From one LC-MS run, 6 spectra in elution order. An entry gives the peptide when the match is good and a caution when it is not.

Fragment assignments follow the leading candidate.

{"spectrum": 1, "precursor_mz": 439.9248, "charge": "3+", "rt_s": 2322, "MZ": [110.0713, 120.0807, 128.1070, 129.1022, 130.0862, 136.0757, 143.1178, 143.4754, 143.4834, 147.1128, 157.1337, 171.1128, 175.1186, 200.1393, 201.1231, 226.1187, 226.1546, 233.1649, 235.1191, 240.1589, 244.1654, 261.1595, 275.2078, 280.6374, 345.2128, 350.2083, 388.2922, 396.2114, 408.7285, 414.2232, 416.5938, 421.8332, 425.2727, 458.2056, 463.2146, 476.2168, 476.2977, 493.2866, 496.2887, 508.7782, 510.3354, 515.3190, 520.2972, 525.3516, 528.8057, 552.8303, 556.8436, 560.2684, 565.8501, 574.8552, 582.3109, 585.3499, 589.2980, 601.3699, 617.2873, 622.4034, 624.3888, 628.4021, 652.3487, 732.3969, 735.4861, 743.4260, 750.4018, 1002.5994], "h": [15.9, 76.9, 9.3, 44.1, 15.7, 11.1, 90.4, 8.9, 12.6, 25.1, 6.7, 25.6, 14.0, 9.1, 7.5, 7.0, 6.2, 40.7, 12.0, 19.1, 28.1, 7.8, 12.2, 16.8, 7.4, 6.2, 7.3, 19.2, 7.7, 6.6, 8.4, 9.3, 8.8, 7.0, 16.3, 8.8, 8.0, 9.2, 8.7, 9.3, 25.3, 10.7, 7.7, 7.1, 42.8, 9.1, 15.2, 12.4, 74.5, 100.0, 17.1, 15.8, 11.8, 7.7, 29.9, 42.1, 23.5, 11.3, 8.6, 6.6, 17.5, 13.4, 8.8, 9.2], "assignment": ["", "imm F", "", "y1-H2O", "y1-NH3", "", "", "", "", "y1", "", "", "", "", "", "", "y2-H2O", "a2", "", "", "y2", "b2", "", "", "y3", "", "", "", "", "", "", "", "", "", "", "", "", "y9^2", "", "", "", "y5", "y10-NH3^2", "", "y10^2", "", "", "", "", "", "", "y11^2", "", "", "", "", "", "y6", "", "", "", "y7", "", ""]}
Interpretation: FLANKDLGLTPK picked at isotope +1 (prob. 0.99)
Calculated mass: 1315.7500 Da

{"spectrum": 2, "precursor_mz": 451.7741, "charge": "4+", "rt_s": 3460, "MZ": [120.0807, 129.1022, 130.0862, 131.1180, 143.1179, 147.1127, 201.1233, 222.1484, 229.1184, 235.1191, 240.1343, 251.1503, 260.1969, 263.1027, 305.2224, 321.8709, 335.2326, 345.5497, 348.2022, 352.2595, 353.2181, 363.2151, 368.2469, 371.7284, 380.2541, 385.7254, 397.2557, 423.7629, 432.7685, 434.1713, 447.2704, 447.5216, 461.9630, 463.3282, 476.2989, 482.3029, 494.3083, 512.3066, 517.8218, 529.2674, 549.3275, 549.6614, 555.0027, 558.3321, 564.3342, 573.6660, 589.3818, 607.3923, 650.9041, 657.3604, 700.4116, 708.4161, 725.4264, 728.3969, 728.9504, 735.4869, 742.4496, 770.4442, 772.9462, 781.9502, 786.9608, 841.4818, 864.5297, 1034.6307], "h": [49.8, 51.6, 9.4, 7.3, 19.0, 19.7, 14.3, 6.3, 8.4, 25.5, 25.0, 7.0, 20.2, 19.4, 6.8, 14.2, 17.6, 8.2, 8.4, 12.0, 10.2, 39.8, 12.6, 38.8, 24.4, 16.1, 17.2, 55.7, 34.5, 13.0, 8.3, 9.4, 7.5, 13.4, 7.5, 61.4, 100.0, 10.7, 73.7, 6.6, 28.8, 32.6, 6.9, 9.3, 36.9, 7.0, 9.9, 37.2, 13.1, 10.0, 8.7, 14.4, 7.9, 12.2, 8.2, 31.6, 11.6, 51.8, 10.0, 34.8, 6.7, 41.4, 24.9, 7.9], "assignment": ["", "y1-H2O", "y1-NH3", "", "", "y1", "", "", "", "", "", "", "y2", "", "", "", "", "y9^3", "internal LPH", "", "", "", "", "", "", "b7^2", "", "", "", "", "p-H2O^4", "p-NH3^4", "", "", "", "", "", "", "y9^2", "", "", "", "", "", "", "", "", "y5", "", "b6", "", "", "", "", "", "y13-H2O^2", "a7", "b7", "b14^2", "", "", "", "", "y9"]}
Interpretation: (+57.02)-SGDKVLILSNLPHILK (prob. 0.20); SGDK(+57.02)VLILSNLPHILK (prob. 0.10); SGD(+57.02)KVLILSNLPHILK (prob. 0.05); none of these (prob. 0.65)

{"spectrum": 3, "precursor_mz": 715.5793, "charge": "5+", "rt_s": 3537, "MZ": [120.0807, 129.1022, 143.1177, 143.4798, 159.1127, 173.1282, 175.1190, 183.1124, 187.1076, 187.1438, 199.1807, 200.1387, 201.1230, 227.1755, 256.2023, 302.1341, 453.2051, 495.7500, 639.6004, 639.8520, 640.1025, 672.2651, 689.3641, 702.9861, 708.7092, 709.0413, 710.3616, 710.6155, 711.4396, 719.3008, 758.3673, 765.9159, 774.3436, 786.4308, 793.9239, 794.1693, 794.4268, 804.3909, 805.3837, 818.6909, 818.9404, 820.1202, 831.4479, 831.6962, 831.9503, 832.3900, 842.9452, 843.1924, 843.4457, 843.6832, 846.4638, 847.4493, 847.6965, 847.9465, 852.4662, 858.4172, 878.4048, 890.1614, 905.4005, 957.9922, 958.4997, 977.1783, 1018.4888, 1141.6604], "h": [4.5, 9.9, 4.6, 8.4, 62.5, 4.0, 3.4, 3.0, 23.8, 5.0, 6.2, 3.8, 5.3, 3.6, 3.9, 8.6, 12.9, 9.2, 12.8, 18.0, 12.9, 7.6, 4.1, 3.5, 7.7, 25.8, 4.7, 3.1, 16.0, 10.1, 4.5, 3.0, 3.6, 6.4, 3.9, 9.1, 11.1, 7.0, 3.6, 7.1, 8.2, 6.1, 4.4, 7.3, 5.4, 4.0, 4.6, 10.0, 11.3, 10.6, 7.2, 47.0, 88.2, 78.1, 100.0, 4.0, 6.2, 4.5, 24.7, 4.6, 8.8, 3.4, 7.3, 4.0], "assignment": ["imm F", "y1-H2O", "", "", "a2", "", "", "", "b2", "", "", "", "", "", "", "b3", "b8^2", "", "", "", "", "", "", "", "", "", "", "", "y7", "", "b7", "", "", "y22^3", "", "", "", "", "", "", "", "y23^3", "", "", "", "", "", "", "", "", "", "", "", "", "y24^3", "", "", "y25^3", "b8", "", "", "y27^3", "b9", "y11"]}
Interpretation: SVDVDKNM(+15.99)IPTGNIVDREIATFNSTKPTVLGPK picked at isotope +1 (prob. 0.85); none of these (prob. 0.15)
Calculated mass: 3571.8556 Da

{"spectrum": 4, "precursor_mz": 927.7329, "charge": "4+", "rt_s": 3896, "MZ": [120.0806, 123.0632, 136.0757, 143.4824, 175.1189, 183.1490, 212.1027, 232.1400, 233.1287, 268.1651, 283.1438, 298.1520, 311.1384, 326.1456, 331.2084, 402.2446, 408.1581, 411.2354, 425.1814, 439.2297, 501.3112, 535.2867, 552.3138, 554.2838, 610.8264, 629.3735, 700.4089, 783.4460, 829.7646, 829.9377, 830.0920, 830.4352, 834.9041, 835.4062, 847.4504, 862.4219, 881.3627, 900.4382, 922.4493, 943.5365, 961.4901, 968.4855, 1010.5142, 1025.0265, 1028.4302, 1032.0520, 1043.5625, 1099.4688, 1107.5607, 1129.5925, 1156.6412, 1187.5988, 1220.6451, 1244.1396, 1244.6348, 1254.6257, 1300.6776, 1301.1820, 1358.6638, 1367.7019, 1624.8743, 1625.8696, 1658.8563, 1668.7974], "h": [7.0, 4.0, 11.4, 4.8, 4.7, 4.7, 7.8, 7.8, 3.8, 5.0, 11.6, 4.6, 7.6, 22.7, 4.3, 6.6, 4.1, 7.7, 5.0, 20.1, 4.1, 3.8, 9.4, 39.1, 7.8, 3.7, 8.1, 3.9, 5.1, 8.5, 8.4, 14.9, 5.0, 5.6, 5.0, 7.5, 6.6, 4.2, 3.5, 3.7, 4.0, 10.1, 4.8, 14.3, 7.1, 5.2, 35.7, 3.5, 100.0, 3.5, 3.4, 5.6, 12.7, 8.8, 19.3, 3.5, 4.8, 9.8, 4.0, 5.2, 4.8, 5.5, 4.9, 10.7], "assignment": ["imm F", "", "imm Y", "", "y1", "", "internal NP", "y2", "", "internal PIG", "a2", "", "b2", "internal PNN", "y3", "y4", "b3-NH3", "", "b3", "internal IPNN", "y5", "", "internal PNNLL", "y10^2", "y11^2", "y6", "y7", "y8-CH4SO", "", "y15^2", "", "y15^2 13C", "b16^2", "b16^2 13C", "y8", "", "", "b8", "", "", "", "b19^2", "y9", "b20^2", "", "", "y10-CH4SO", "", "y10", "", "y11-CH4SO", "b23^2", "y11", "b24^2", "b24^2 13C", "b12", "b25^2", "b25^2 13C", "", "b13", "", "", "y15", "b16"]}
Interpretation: YFNPIGAHPSGLIGEDPLGIPNNLLPYM(+15.99)AQVAVGR picked at isotope +1 (prob. 0.99)
Calculated mass: 3705.8977 Da

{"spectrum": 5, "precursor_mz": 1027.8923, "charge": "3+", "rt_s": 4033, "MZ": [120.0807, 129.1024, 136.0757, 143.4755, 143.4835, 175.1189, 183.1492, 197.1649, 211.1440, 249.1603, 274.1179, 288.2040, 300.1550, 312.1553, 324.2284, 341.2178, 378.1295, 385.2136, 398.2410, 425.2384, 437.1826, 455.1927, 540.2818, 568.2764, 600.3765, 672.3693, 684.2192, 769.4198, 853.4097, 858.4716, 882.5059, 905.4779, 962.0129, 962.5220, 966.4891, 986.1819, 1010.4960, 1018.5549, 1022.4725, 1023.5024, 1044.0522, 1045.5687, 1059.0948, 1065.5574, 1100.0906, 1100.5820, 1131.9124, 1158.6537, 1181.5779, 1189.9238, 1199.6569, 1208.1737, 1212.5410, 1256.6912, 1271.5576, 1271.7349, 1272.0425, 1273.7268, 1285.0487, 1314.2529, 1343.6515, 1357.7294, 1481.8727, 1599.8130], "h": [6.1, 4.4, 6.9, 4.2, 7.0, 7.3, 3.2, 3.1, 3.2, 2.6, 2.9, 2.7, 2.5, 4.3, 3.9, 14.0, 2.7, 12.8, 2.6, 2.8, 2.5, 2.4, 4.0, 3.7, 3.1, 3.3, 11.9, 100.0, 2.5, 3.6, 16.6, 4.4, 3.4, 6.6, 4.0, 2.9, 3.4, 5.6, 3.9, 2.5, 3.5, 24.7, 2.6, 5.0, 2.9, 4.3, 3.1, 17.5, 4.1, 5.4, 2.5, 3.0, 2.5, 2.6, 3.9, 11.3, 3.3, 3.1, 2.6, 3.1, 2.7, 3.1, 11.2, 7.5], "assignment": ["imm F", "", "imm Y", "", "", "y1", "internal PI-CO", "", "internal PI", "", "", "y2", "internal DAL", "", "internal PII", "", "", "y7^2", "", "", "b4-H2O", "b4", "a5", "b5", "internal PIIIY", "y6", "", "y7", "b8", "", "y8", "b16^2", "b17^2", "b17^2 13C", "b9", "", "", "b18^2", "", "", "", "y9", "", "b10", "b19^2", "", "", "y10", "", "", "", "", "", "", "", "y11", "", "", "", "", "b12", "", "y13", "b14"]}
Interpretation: YGSFIVDALVDYKQPIIIYIPPTGELR picked at isotope +1 (prob. 0.98)
Calculated mass: 3079.6634 Da

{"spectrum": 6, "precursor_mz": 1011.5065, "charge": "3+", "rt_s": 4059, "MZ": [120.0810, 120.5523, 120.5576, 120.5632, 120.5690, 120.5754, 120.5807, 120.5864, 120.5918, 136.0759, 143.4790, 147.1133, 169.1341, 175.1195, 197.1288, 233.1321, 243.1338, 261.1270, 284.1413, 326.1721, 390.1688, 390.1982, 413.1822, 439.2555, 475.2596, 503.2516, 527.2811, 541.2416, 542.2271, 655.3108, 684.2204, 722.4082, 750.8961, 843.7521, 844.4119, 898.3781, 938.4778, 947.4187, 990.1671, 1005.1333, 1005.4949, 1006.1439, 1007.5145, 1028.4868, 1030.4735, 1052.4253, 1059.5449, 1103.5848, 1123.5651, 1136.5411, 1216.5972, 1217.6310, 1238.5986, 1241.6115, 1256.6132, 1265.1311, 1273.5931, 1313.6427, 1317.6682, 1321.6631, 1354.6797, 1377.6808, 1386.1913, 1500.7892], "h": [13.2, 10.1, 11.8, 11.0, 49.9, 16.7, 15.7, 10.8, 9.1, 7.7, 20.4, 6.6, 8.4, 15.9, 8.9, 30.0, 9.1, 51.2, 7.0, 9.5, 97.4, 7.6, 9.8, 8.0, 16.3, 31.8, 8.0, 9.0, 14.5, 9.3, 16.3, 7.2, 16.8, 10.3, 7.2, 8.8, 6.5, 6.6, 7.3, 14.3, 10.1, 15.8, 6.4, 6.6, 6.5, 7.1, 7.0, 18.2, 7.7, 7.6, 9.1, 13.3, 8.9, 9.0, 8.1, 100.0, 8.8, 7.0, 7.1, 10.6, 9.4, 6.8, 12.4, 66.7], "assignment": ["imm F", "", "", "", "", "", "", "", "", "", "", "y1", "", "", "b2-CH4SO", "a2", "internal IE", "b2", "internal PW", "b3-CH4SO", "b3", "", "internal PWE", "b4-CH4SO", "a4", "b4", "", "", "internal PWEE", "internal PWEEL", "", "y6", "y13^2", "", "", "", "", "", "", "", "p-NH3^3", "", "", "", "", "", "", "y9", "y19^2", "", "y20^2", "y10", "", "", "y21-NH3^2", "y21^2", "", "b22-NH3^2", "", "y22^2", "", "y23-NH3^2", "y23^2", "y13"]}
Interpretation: M(+15.99)IEIPWEELC(+57.02)TIPSVNPFHSFVEIK picked at isotope +1 (prob. 0.90)
Calculated mass: 3030.4871 Da

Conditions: The digestion used trypsin. These spectra were measured on Orbitrap Ascend.